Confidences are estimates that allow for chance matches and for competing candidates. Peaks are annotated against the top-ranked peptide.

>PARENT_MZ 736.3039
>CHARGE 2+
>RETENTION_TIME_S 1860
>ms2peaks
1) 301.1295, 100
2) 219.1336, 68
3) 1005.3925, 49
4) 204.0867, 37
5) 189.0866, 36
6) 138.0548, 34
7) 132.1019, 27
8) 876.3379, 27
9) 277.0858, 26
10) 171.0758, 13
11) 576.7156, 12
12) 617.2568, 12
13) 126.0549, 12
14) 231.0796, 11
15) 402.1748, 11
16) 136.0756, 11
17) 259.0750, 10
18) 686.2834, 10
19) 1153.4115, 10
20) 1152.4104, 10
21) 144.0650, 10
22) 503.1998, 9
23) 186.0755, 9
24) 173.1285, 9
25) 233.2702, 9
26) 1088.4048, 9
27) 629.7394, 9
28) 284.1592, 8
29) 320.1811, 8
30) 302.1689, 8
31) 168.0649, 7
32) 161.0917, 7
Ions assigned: {"301.13": "b2+", "219.13": "y2+", "1005.39": "b9+", "189.09": "int TS", "132.10": "y1+", "876.34": "b8+", "277.09": "int EM(ox)", "171.08": "int TS-H2O", "576.72": "b10++", "617.26": "b5+", "402.17": "b3+", "136.08": "Y immonium", "259.08": "int EM(ox)-H2O", "686.28": "b6-H2O+", "1153.41": "b10+ M+1", "1152.41": "b10+", "503.20": "b9++", "320.18": "y3+", "302.17": "y3-H2O+", "161.09": "int TS-CO"}
Top hit: YHTSQSGDEM(ox)TSL - very high
Mods: oxidation on M10
Elemental formula: C59H90N16O26S
Calculated mass: 1470.5933 Da
Precursor error: -0.0 ppm
From protein: Heat shock protein HSP 90-beta (HSP90AB1, P08238)
Protein positions: 457-469
Observed mass: 1470.593 Da

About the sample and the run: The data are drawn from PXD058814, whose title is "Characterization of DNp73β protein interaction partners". Sample source (organism): Homo sapiens. Sample conditions: strain: Saos-2; material: cells; genotype: adenoviral overexpression of DNp73beta; extract: co-immunoprecipitate. The proteins underwent trypsin digestion. Peptides were fragmented with HCD and the spectra were recorded on Q Exactive HF.